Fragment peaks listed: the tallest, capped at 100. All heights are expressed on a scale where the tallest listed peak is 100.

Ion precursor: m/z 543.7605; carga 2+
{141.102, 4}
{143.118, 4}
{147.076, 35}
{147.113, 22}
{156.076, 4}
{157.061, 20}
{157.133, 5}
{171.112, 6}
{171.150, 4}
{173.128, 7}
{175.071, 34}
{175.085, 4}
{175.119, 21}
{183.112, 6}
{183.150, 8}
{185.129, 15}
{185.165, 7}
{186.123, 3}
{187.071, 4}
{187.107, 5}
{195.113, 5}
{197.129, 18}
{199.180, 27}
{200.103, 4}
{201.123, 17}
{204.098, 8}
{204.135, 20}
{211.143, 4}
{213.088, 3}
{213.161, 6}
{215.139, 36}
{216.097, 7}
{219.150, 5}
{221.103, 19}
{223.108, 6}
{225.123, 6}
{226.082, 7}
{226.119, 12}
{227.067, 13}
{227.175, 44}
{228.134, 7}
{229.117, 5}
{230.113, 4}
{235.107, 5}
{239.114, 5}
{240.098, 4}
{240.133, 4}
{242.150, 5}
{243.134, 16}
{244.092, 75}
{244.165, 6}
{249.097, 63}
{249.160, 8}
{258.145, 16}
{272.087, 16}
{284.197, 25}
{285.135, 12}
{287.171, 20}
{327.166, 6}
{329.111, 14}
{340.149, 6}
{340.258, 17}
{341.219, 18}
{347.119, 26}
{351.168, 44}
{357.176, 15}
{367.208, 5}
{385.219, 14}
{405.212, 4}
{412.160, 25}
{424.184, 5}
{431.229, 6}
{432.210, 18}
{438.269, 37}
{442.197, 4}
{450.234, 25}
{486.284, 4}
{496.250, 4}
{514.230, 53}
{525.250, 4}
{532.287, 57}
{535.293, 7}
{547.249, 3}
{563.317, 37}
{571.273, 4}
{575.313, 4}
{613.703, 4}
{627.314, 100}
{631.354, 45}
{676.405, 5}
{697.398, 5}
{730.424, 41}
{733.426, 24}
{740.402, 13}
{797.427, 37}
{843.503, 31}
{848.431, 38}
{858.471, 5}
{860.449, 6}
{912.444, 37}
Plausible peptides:
1. SSDGILYM(+15.99)GK: near certain
Mods: oxidation on M8 | Molecular formula: C46H75N11O17S | Monoisotopic mass: 1085.5063 Da | Share of listed intensity explained: 38% | Bond coverage: 8 of 9 | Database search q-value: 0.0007 | Precursor neutral mass: 1085.506 Da
Fragment matches: y1 +K = 147.113 | y2 +G = 204.135 | y3 +M(+15.99) = 351.168 | y4 +Y = 514.230 | y5 +L = 627.314 | y6 +I = 740.402 | y7 +G = 797.427 | y8 +D = 912.444 | b2 +SS = 175.071 | b4 +DG = 347.119 | y2-H2O = 186.123 | y2-NH3 = 187.107 | y3-CH4SO = 287.171 | y4-CH4SO = 450.234 | y5-CH4SO = 563.317 | y6-CH4SO = 676.405 | y7-CH4SO = 733.426 | b2-H2O = 157.061 | b3-H2O = 272.087 | b4-H2O = 329.111 | b5-H2O = 442.197 | a2 = 147.076 | int. GIL = 284.197

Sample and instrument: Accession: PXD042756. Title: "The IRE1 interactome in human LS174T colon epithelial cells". Organism of origin: Homo sapiens. Affinity purification mass spectrometry in LS174T colon epithelial cells compared interaction partners of FLAG-tagged IRE1beta and IRE1alpha against empty-vector control cells. Transgene expression was induced with doxycycline, with three pulldown repeats per condition. Experimental condition: strain: LS174T; material: colon epithelial cell line. Proteolytic enzyme: trypsin. Instrument | Q Exactive. Fragment peaks have been charge-reduced to 1+ wherever their charge could be determined.